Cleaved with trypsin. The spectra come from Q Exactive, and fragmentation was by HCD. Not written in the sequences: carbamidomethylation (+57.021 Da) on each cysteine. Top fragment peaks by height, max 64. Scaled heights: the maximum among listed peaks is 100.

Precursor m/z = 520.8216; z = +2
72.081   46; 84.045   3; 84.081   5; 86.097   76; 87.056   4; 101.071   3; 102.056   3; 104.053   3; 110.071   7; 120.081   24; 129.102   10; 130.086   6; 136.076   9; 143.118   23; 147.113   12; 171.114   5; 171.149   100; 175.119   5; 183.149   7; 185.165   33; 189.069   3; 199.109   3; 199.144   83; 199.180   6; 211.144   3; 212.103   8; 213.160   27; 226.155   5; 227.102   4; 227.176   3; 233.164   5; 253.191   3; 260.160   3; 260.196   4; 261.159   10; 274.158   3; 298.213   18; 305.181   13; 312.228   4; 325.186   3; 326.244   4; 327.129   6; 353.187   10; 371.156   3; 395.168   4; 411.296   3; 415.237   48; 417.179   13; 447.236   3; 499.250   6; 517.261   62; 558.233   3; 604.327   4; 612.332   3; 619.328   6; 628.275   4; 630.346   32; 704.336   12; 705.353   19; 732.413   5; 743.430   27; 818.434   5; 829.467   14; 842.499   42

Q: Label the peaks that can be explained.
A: 147.11 -> y1+ | 305.18 -> y3+ | 517.26 -> y5+ | 630.35 -> y6+ | 743.43 -> y7+ | 842.50 -> y8+ | 199.14 -> b2+ | 298.21 -> b3+ | 411.30 -> b4+ | 129.10 -> y1-H2O+ | 130.09 -> y1-NH3+ | 499.25 -> y5-H2O+ | 612.33 -> y6-H2O+ | 171.15 -> a2+ | 183.15 -> internal LP-CO | 185.17 -> internal VL-CO | 199.18 -> internal LL-CO | 211.14 -> internal LP | 213.16 -> internal VL | 227.18 -> internal LL | 312.23 -> internal VVL | 326.24 -> internal VLL | 371.16 -> internal PDGT | 72.08 -> imm(V) | 84.08 -> imm(K-NH3) | 86.10 -> imm(L/I)

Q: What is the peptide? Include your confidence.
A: VVVLLPDGTK (0.99)